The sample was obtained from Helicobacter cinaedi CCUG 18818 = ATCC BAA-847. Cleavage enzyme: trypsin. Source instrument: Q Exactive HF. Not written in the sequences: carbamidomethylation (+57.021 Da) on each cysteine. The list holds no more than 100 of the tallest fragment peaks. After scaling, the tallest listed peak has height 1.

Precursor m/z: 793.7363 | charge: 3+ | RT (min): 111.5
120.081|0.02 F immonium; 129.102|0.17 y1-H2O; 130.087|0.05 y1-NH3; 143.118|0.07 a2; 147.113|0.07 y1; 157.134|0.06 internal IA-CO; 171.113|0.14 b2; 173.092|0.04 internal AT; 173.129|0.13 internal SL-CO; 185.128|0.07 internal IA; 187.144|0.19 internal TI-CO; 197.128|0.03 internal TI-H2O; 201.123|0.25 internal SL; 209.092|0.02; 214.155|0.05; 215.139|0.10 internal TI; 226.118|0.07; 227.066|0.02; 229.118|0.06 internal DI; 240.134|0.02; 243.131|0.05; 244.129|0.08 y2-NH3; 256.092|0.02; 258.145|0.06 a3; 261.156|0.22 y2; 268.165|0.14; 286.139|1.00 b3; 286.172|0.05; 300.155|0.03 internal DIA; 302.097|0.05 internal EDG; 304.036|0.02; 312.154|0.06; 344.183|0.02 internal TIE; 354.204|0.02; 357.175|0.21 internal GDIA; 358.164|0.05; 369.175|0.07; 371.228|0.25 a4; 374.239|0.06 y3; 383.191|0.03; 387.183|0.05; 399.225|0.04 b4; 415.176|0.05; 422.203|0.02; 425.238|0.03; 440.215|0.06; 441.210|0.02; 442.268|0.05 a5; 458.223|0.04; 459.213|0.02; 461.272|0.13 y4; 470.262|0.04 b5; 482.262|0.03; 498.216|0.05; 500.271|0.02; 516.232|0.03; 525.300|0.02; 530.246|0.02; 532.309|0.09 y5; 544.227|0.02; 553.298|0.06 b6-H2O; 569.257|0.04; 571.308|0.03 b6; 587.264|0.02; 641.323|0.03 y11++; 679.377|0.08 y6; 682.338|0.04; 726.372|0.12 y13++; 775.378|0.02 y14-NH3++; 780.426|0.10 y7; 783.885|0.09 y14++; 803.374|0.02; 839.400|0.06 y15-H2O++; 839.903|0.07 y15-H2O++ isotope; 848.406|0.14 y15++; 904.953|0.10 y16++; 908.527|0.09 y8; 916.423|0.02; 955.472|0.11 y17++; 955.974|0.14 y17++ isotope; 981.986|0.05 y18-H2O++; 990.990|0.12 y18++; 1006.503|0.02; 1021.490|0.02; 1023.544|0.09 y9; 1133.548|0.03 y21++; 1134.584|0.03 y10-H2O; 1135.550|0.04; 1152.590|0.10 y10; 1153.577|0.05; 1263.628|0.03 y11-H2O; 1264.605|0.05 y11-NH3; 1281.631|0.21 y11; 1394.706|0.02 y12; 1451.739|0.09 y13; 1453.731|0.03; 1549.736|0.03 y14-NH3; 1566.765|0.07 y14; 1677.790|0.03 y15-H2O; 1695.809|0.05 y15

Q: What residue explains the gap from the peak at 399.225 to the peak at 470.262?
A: The gap comes to 71.037. The residue that fits is alanine (A), residue mass 71.037.

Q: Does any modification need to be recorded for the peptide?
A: No, none to report.

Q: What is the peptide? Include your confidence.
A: {"LGDIATIEDGIEEDKTFASLNK": "high, 99%"}